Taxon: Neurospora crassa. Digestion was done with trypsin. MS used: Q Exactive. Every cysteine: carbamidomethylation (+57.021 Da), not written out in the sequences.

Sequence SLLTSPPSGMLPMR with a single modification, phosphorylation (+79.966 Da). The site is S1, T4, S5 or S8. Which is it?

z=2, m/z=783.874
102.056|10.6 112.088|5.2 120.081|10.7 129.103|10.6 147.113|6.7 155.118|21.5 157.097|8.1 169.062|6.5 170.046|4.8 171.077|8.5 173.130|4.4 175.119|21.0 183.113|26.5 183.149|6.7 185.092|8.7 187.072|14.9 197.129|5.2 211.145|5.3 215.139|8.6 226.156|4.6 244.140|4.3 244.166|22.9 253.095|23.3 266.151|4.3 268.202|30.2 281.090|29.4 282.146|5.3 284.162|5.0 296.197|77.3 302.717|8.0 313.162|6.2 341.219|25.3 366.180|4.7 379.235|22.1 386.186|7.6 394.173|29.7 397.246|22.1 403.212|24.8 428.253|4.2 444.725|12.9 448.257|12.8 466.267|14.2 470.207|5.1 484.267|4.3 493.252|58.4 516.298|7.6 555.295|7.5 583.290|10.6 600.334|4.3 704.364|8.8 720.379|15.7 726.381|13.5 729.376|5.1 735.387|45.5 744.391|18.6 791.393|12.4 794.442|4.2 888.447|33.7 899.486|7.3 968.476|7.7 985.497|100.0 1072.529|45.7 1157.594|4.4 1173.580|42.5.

The modification must be on S1, not on T4, to fit b2+ at 281.090, b3+ at 394.173 and y11+ at 1173.580. The ion evidence from b3+ at 394.173, y10+ at 1072.529 and y11+ at 1173.580 matches a modified S1 and not a modification on S5. With the modification on S1 there is a fit to y9++ at 493.252, y9+ at 985.497 and y10+ at 1072.529; with it on S8 there is not. The peptide is S(ph)LLTSPPSGMLPMR, with the modification on S1.

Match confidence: 99%
Peaks accounted for: 175.119 y1+; 403.212 y3+; 516.298 y4+; 704.364 y6+; 791.393 y7+; 888.447 y8+; 444.725 y8++; 985.497 y9+; 493.252 y9++; 1072.529 y10+; 1173.580 y11+; 281.090 b2+; 394.173 b3+; 386.186 y3-NH3+; 968.476 y9-NH3+; 183.113 b2-H3PO4+; 296.197 b3-H3PO4+; 397.246 b4-H3PO4+; 253.095 a2+; 366.180 a3+; 157.097 internal-SP-CO; 183.149 internal-LP-CO; 185.092 internal-SP; 197.129 internal-LT-H2O; 211.145 internal-LP; 215.139 internal-LT; 282.146 internal-SPP; 470.207 internal-PPSGM; 583.290 internal-PPSGML; 112.088 imm(R-NH3)